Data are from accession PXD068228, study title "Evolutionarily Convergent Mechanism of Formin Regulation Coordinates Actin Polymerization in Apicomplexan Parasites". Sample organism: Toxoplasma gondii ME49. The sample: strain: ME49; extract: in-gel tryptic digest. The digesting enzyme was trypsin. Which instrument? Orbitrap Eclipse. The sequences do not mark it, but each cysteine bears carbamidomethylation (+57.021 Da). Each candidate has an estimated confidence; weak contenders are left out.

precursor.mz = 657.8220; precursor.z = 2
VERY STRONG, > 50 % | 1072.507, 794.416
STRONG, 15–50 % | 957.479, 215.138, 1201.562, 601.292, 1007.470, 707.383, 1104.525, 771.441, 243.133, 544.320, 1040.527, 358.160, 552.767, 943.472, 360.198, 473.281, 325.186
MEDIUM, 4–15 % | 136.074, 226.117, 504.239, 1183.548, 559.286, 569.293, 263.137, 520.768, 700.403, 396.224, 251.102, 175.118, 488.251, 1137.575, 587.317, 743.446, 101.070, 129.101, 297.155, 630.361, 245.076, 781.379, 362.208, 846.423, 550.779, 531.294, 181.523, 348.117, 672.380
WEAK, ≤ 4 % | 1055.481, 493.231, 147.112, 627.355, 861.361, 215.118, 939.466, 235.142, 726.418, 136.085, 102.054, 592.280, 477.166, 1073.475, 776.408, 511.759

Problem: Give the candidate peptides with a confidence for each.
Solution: LEDYSYALGQR (prob. 0.99)

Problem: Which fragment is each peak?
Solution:
mz,ion
175.12,y1
360.20,y3
473.28,y4
544.32,y5
707.38,y6
794.42,y7
957.48,y8
1072.51,y9
1201.56,y10
243.13,b2
358.16,b3
776.41,y7-18
939.47,y8-18
1055.48,y9-17
1183.55,y10-18
592.28,y10-18(2+)
215.14,a2
245.08,internal-ED
251.10,internal-YS
101.07,imm Q
102.05,imm E
136.07,imm Y

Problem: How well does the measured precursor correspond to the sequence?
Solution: The mass error is +3.2 ppm, as the calculated m/z is 657.8199.

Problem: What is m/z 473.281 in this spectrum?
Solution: The ion at m/z 473.281 is y4, corresponding to the last 4 residues (LGQR), charge 1+.

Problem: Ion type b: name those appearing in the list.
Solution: b2 and b3.

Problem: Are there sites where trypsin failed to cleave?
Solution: The peptide contains none.